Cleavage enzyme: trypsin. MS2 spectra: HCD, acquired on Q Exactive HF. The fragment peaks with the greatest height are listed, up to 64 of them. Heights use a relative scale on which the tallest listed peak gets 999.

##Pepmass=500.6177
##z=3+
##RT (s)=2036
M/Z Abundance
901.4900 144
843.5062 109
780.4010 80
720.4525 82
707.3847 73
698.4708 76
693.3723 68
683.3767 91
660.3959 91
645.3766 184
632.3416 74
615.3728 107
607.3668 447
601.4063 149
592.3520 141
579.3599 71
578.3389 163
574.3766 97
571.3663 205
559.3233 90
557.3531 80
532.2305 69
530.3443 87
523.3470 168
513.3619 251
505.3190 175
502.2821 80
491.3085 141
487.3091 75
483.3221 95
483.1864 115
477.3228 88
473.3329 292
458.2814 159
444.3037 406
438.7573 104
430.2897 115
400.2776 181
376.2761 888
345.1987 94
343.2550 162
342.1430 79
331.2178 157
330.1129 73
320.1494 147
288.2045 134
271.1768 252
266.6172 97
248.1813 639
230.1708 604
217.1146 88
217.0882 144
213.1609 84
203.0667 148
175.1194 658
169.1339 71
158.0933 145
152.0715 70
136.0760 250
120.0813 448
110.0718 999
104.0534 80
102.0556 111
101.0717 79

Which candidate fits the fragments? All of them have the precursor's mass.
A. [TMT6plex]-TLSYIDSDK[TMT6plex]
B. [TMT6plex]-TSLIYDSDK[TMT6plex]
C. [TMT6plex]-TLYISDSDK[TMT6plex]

Final answer: C, [TMT6plex]-TLYISDSDK[TMT6plex].

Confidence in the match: 0.99
Interpreted peaks:
136.0760 immonium Y
230.1708 cleaved tag
331.2178 b1
376.2761 y1
444.3037 b2
491.3085 y2
578.3389 y3
607.3668 b3
693.3723 y4
720.4525 b4
780.4010 y5